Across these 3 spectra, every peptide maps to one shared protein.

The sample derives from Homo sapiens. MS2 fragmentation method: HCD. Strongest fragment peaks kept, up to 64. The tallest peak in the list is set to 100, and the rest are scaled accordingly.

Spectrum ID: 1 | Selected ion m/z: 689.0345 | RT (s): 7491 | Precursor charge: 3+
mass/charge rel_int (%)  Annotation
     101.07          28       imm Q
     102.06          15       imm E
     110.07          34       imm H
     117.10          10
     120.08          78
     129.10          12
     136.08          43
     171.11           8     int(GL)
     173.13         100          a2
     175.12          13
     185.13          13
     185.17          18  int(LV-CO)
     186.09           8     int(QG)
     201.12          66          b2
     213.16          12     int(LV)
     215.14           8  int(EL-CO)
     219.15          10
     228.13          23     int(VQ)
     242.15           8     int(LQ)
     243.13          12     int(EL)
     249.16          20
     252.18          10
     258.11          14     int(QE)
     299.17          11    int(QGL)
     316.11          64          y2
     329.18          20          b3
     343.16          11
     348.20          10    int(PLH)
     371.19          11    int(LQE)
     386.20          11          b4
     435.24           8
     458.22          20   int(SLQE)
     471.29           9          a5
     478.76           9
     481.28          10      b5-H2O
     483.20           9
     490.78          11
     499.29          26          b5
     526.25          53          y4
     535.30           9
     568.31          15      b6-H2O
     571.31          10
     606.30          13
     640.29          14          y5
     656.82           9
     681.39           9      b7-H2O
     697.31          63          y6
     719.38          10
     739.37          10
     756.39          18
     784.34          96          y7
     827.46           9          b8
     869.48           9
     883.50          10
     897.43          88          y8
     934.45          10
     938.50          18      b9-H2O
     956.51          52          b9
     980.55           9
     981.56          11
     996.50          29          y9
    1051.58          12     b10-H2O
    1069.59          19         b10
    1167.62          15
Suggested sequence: TVQGLSLQELVLSGNPLHC[Carbamidomethyl]
Estimated probability: 99%

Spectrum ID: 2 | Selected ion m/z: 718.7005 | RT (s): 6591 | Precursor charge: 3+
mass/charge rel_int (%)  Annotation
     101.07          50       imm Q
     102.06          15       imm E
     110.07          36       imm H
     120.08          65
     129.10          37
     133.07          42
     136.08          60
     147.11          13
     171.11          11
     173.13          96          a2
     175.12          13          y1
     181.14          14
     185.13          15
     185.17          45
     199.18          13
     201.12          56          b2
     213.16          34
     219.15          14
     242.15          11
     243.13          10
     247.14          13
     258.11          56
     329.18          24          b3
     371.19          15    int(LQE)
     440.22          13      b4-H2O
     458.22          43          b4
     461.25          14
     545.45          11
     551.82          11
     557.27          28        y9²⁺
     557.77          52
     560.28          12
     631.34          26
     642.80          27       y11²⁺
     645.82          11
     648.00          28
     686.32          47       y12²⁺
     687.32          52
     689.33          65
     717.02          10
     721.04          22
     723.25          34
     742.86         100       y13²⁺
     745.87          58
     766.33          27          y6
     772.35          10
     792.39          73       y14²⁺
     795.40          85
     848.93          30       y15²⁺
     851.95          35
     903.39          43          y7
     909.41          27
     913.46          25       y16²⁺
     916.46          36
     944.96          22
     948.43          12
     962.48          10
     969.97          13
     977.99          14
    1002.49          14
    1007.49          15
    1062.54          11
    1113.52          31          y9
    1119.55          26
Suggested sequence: SLQELVLSGNPLHC[Carbamidomethyl]SC[Carbamidomethyl]ALR
Estimated probability: 99%

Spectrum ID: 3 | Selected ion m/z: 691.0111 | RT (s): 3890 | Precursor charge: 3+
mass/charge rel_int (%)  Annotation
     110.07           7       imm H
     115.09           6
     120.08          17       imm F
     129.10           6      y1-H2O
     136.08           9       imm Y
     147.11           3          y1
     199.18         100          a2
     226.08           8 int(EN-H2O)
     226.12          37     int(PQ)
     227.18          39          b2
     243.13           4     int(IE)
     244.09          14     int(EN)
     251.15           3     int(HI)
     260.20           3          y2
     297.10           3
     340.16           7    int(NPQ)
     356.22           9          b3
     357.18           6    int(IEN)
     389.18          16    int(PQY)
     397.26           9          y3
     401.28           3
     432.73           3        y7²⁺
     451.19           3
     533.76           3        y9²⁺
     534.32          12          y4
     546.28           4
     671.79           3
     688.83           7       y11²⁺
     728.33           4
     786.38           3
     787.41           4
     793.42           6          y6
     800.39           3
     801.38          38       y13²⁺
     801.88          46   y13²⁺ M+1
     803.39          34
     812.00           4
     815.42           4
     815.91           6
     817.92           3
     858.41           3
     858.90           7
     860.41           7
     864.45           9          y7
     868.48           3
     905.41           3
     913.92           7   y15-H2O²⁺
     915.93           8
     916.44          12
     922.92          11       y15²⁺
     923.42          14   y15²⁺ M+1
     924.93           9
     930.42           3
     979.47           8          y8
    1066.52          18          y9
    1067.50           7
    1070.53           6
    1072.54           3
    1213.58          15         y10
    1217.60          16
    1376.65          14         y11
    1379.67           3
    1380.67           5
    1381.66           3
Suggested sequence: IIENPQYFSDAC[Carbamidomethyl]VHHIK
Estimated probability: 99%

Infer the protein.
High affinity nerve growth factor receptor (NTRK1, P04629).

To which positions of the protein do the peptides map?
TVQGLSLQELVLSGNPLHC (134-152), SLQELVLSGNPLHCSCALR (139-157), IIENPQYFSDACVHHIK (490-506).

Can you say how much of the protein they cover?
41 of 796 amino acid residues (5%).